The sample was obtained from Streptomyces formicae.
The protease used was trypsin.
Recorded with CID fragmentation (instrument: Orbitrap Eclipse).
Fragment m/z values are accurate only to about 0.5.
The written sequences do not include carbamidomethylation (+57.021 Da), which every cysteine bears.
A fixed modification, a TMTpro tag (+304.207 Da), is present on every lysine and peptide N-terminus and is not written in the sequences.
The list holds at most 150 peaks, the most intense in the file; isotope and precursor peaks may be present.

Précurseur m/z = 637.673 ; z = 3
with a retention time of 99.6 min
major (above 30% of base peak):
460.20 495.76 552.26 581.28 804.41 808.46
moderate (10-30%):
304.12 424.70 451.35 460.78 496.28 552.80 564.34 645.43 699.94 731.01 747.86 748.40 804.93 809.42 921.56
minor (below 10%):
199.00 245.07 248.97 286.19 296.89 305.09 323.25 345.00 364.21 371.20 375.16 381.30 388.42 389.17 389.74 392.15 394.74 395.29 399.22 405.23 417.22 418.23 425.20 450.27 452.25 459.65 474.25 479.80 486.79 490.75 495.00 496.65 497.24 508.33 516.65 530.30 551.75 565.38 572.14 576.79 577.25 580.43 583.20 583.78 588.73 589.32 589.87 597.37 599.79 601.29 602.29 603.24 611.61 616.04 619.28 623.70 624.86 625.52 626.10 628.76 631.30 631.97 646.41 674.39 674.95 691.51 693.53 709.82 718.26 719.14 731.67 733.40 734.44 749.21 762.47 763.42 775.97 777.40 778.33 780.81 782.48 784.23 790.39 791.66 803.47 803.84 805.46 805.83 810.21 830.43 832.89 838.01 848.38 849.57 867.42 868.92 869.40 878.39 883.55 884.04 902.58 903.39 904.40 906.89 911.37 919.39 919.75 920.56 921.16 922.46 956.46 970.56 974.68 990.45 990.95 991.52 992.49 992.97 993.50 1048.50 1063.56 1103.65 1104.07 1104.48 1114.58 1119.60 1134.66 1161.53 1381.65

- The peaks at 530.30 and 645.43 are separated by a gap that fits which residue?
  The gap is 115.13, which matches aspartate (D), residue mass 115.03.

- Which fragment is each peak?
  {"304.12": "y2 +ER", "417.22": "y3 +L", "530.30": "y4 +L", "645.43": "y5 +D", "808.46": "y6 +Y", "921.56": "y7 +L", "992.49": "y8 +A", "777.40": "b4", "848.38": "b5 +A", "424.70": "b5^2+", "919.39": "b6 +A", "460.20": "b6^2+", "990.45": "b7 +A", "495.76": "b7^2+", "552.26": "b8^2+ +L", "691.51": "b10^2+ +YD", "747.86": "b11^2+ +L", "804.41": "b12^2+ +L", "868.92": "b13^2+ +E", "790.39": "y6-H2O", "624.86": "b9-H2O^2+", "418.23": "y3 M+1", "646.41": "y5 M+1", "778.33": "b4 M+1", "809.42": "y6 M+1", "849.57": "b5 M+1", "922.46": "y7 M+1"}

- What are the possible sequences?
  DDLEAAALYDLLER (prob. 0.99)

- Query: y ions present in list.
  y2, y3, y4, y5, y6, y7 and y8.

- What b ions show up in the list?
  b4, b5, b6, b7, b8, b10, b11, b12 and b13.

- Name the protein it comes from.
  glycogen phosphorylase (KY5_5584, A0A291QG66), residues 671 to 684.

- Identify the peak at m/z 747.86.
  Peak at m/z 747.86, assigned b11^2+: the first 11 residues (DDLEAAALYDL), charge 2+.